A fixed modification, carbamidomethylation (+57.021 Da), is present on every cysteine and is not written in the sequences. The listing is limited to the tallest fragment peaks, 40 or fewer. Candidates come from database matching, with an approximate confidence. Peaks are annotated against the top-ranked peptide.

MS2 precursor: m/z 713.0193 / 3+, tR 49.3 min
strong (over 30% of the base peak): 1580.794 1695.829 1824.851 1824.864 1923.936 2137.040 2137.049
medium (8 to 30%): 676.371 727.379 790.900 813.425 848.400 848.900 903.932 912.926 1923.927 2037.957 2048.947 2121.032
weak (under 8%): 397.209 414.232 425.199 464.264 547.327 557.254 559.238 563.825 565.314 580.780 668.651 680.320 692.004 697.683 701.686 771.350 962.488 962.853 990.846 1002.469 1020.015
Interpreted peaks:
1580.794: y13
790.900: y13 2+
1695.829: y14 +N(deam)
848.400: y14 2+
1824.864: y15 +E
912.926: y15 2+
557.254: b6
680.320: b13 2+
903.932: y15-H2O 2+
2048.947: y18-NH3
2137.040: parent
848.900: y14 2+ iso1
Hits:
1) AAGIEN(deam)IVFDRN(deam)GFVYHGR (prob. 0.40)
Neutral mass: 2136.036 Da

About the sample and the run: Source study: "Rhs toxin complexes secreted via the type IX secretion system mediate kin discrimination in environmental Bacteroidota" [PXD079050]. In terms of species, the sample is from Chryseobacterium nematophagum. Recorded for this sample: material: culture supernatant (secreted proteins); genotype: wild type; time: overnight culture; extract: TCA precipitation. The protease used was trypsin. The mass spectrometer used for acquisition was timsTOF HT.